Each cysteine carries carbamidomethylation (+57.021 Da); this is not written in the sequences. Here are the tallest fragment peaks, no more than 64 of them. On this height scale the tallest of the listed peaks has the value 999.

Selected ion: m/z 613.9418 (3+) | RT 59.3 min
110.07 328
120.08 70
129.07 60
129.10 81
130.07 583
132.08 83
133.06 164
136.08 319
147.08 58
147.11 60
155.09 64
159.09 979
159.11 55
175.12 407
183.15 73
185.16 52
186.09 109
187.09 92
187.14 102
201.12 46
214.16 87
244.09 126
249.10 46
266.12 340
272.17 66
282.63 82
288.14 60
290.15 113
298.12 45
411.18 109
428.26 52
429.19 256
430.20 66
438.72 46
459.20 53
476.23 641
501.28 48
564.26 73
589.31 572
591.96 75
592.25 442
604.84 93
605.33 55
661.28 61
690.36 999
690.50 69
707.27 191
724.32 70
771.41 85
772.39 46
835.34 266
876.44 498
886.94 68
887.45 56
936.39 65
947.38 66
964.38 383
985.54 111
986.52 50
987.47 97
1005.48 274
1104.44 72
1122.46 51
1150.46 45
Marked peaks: 175.12 = y1 | 290.15 = y2 | 476.23 = y3 | 589.31 = y4 | 690.36 = y5 | 876.44 = y6 | 438.72 = y6 2+ | 1005.48 = y7 | 266.12 = b2 | 429.19 = b3 | 592.25 = b4 | 835.34 = b6 | 964.38 = b7 | 1150.46 = b8 | 459.20 = y3-NH3 | 987.47 = y7-H2O | 249.10 = b2-NH3 | 411.18 = b3-H2O | 564.26 = a4 | 936.39 = a7 | 1122.46 = a8 | 244.09 = DQ internal | 288.14 = WT internal | 110.07 = Imm-H | 136.08 = Imm-Y | 159.09 = Imm-W
Candidate: HQYYDQEWTLWDR (prob. 99%)
Mods: none; Molecular formula: C85H110N22O25; Calculated monoisotopic mass: 1838.8012 Da; Precursor error: +1.3 ppm; Cleavages seen: 10 of 12; Neutral mass: 1838.804 Da; Termini: one end was not made by the enzyme; Order not shown by the fragments: H1-Q2, D5-Q6

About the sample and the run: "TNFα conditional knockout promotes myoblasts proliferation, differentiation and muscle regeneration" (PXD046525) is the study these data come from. Biological source: Mus musculus. Experimental condition: material: primary myoblasts; genotype: floxed control (Tnf flox); time: 2 days differentiation; extract: cytoplasmic protein fraction. The sample was digested using trypsin. Mass spectrometer Orbitrap Exploris 480, fragmentation HCD.